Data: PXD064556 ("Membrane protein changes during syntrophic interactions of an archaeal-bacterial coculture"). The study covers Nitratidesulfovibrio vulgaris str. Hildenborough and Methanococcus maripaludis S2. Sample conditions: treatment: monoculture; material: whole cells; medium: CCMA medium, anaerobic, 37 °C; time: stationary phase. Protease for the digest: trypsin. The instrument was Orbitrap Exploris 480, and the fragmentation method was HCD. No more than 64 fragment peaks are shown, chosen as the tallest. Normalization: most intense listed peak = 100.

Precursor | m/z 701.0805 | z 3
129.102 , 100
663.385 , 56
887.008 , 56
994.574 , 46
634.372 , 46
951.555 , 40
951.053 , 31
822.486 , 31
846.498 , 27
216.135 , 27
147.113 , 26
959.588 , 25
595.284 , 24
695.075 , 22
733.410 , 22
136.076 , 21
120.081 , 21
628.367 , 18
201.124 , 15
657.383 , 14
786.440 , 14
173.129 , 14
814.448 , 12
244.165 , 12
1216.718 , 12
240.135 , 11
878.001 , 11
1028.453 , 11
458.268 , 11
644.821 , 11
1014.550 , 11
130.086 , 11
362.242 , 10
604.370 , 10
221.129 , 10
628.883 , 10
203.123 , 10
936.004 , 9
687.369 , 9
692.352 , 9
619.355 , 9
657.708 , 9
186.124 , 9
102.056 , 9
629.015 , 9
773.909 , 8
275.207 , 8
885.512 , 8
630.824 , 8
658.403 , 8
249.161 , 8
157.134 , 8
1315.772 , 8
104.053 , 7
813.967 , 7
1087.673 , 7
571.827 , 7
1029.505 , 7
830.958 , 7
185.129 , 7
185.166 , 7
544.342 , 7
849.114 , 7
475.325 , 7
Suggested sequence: ISKETQVVEKLLEEISKK [0.99]
Mods: none
Chemical formula: C93H165N23O31
Calculated monoisotopic mass: 2100.2042 Da
Intensity explained: 72%
Species: Methanococcus maripaludis
Order not shown by the fragments: T5-Q6
Peak identities:
129.102  y1-H2O
663.385  y17+++
887.008  y15++
994.574  y17++
634.372  y16+++
951.555  y16++ 13C
951.053  y16++
822.486  y14++
846.498  y7
216.135  internal SK
147.113  y1
959.588  y8
695.075  precursor-H2O+++
733.410  y6
628.367  b11++
201.124  b2
786.440  b7
173.129  a2
1216.718  y10
878.001  y15-H2O++
458.268  b4
1014.550  b9
130.086  y1-NH3
362.242  y3
604.370  y5
687.369  b6
619.355  b11-H2O++
102.056  imm. E
275.207  y2
885.512  b8
658.403  y11++
1315.772  y11
1087.673  y9
571.827  b10++
544.342  y9++
475.325  y4